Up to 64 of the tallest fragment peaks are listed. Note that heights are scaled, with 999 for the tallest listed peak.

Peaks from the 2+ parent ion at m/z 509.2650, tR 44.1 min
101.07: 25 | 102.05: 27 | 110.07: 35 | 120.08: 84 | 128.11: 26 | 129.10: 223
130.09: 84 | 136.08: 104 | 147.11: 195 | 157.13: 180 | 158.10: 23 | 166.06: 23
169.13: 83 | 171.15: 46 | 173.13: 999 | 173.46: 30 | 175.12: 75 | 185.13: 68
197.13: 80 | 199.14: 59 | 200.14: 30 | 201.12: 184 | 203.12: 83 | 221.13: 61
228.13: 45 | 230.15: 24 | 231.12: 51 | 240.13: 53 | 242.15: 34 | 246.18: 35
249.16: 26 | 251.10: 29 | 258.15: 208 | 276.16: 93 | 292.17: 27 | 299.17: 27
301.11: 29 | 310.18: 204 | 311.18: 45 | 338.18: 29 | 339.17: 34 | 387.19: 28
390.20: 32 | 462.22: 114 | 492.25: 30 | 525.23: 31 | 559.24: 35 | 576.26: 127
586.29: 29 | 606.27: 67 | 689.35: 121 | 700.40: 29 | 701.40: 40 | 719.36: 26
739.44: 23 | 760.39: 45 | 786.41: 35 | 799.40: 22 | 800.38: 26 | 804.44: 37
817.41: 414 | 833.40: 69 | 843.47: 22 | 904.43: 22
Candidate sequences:
1. ALNLSENEK, confident, 99%
Molecular formula: C42H72N12O17
Monoisotopic mass: 1016.5138 Da
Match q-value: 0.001
Organism: Fusobacterium nucleatum
Residues the ladder does not order: A1-L2, S5-E6
Peak identities:
  102.05 imm. E
  129.10 y1-H2O+
  130.09 y1-NH3+
  147.11 y1+
  157.13 a2+
  185.13 b2+
  258.15 y2-H2O+
  276.16 y2+
  299.17 b3+
  390.20 y3+
  606.27 y5+
  719.36 y6+
  833.40 y7+

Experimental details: This sample is of Fusobacterium nucleatum subsp. nucleatum ATCC 23726 origin. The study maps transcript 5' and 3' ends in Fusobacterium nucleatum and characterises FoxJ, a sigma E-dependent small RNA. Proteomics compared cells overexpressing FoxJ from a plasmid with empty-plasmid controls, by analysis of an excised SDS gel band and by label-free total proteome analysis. Experimental condition: strain: ATCC 23726; material: cells; genome: NZ_CP028109.1. The sample was digested using trypsin. Fragmentation: HCD; instrument: Orbitrap Fusion.